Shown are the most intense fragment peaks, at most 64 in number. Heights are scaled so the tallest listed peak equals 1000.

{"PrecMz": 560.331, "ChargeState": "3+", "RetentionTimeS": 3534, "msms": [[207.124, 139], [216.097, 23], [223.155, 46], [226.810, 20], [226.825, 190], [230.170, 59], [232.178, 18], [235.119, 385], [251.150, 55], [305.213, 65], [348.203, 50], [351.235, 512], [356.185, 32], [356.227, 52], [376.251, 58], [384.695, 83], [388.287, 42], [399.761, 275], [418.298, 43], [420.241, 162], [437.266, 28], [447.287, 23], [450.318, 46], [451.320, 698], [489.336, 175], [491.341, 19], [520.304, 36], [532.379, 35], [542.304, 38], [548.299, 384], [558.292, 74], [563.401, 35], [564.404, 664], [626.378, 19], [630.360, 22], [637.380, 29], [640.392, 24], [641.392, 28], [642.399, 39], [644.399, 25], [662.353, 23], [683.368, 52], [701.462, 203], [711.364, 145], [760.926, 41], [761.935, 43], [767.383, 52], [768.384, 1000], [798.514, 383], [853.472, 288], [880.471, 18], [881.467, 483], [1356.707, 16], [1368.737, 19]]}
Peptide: [TMTpro]-DQYGIPHIK[TMTpro] (secure)
PTMs: a TMTpro tag on the N-terminus and a TMTpro tag on K9; Protein: Penicillin G acylase (Bd2313, Q6MKS0); Location: 26-34; Taxon: Bdellovibrio bacteriovorus
Matched peaks: 207.124 PH-CO internal, 223.155 HI-CO internal, 235.119 PH internal, 251.150 HI internal, 305.213 intact tag, 348.203 IPH internal, 351.235 y3++, 399.761 y4++, 420.241 b1, 451.320 y1, 520.304 a2, 548.299 b2, 558.292 b7++, 564.404 y2, 683.368 a3, 701.462 y3, 711.364 b3, 768.384 b4, 798.514 y4, 853.472 a5, 881.467 b5

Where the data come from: Sample: Bdellovibrio bacteriovorus HD100. The sample: strain: HD100 and K-12 MG1655; material: cell pellet; genotype: wild type; medium: Ca/HEPES buffer. The proteins had been digested by trypsin. Spectra were acquired on Orbitrap Fusion Lumos.